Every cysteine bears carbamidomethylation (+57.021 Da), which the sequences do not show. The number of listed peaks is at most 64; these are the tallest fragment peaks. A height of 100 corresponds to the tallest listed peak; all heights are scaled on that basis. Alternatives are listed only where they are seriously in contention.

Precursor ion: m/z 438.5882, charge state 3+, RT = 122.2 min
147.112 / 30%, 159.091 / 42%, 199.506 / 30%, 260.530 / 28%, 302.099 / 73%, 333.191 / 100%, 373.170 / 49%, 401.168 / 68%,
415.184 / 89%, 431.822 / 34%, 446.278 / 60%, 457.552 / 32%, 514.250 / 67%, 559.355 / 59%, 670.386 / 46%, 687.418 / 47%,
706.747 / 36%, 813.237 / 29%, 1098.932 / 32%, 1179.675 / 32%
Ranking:
#1 IDADVLQLLWK, firm
Modifications: none; Calculated mass: 1312.7391 Da; Mass error: +2.8 ppm; Matched intensity: 69%; Backbone bonds with an ion: 7 of 10; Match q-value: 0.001; Neutral mass: 1312.743 Da
Peak labels:
147.112	y1
159.091	imm. W
302.099	internal-DAD
333.191	y2
401.168	internal-DADV
415.184	b4
446.278	y3
514.250	b5
559.355	y4
670.386	y5-NH3
687.418	y5

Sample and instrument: Sample species: Arabidopsis thaliana. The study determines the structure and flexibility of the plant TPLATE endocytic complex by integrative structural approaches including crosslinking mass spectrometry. The proteins were cleaved with trypsin.